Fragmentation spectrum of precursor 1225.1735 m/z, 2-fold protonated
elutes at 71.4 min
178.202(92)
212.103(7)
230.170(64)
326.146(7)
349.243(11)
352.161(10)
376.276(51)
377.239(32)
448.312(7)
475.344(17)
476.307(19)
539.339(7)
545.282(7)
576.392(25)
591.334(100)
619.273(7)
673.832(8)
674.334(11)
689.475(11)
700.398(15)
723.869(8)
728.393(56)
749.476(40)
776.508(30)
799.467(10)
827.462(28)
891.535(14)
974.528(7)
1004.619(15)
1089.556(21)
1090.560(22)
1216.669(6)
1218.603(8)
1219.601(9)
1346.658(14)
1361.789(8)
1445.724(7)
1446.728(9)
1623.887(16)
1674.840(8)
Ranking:
  [+229.1629]-FVDHVFDEQVIDSLTVK[+229.1629] 99%
Mods: a TMT 6/10/11-plex tag on the N-terminus and a TMT 6/10/11-plex tag on K17
Chemical formula: C107[13C]8H179N23[15N]2O33
Mass error: +0.7 ppm
From protein: Dolichyl-diphosphooligosaccharide--protein glycosyltransferase subunit 1 (Rpn1, Q91YQ5)
Residues: 356-372
Protein's organism: Mus musculus
Order taken from the database: none
Fragment assignments: 591.334 (b3); 230.170 (intact tag); 728.393 (b4); 376.276 (y1); 377.239 (b1); 776.508 (y5); 827.462 (b5); 576.392 (y3); 1090.560 (b7 M+1); 1089.556 (b7); 476.307 (b2); 475.344 (y2); 1004.619 (y7); 700.398 (a4); 891.535 (y6); 1346.658 (b9); 674.334 (b9^2+ M+1); 349.243 (a1); 689.475 (y4); 352.161 (internal VDH); 799.467 (a5); 1446.728 (b10 M+1); 1219.601 (b8 M+1); 673.832 (b9^2+); 1218.603 (b8); 1445.724 (b10); 448.312 (a2); 974.528 (b6); 1216.669 (prec-NH3^2+)

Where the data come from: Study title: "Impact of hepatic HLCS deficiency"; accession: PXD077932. Sample: Mus musculus. Sample conditions: run type: fraction series; material: liver; genotype: Hlcs floxed; time: 24 h fasted; tmt mix: eGFP-injected control and iCre-injected Hlcs liver knockout; fraction: 6. Proteins were subjected to digestion with trypsin. Recorded with HCD fragmentation (instrument: Orbitrap Fusion Lumos).